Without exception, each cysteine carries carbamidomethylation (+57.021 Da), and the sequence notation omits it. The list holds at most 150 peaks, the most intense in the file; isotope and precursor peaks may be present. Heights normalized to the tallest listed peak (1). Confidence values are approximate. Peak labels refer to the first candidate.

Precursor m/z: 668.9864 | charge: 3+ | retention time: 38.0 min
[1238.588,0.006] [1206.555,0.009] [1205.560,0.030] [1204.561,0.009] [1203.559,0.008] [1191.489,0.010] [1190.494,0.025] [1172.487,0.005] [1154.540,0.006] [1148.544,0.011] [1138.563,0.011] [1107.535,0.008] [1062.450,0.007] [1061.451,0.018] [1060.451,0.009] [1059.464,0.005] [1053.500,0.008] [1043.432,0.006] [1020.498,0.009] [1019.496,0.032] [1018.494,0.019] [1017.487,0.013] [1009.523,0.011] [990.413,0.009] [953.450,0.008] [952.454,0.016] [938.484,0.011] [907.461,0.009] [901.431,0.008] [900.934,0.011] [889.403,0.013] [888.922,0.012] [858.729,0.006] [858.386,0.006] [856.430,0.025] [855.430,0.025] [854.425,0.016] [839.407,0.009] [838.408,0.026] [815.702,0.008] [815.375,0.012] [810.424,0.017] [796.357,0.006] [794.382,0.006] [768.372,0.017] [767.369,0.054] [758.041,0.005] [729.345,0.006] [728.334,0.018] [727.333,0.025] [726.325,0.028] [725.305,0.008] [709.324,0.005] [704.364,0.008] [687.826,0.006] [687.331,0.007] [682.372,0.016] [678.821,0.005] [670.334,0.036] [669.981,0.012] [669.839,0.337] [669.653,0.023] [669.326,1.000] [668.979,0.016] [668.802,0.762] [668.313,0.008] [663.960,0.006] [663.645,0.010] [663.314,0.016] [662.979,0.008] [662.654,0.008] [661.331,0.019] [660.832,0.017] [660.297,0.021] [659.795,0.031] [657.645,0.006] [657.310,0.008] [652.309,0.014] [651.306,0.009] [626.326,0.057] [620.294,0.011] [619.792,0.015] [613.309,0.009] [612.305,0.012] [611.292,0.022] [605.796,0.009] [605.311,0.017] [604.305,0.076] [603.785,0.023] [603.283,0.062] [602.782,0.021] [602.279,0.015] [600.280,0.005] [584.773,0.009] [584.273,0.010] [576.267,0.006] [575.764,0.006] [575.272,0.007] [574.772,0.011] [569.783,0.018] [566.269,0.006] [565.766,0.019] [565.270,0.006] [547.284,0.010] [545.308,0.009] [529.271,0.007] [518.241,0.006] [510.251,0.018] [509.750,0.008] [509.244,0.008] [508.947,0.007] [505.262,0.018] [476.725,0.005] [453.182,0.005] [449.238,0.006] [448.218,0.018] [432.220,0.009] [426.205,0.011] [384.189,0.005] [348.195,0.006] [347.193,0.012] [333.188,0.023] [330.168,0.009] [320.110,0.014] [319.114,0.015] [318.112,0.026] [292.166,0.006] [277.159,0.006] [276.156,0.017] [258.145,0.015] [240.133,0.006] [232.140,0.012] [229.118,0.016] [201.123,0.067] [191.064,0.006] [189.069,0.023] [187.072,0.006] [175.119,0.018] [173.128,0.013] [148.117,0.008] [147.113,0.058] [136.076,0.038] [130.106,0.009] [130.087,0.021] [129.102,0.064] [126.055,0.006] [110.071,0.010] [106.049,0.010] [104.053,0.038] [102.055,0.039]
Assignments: y1 = 175.12, y2 = 232.14, y3 = 333.19, y4 = 448.22, y5 = 547.28, y6 = 604.31, y7 = 767.37, y7^2 = 384.19, y8 = 838.41, y11 = 1154.54, y16^2 = 888.92, b2 = 229.12, b7^2 = 426.21, b8 = 952.45, b8^2 = 476.73, b9 = 1053.50, b10^2 = 584.27, b11 = 1238.59, b11^2 = 619.79, y5-H2O = 529.27, b9-H2O^2 = 518.24, b10-NH3^2 = 575.76, a2 = 201.12, precursor-H2O^3 = 662.98, precursor-NH3^3 = 663.31, int. KQHD = 509.24, imm. H = 110.07, imm. Y = 136.08, b10-NH3^2 isotope = 576.27, b10^2 isotope = 584.77, y6 isotope = 605.31, b11^2 isotope = 620.29, precursor-NH3^3 isotope = 663.65, y7 isotope = 768.37, y8 isotope = 839.41, b8 isotope = 953.45
What it could be: {"DINKQHDTTNAYGVDTGR": "near certain"}
Calculated mass: 2003.9297 Da
Cleavages seen: 12 of 17
Neutral mass: 2003.937 Da
Termini: one end was not made by the enzyme

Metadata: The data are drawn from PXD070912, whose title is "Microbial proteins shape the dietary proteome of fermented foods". Sample details: material: tempeh; extract: SDS lysate, S-Trap tryptic peptides. The peptides come from proteins digested with trypsin. Mass spectrometer: Orbitrap Exploris 480. Fragmentation method: HCD.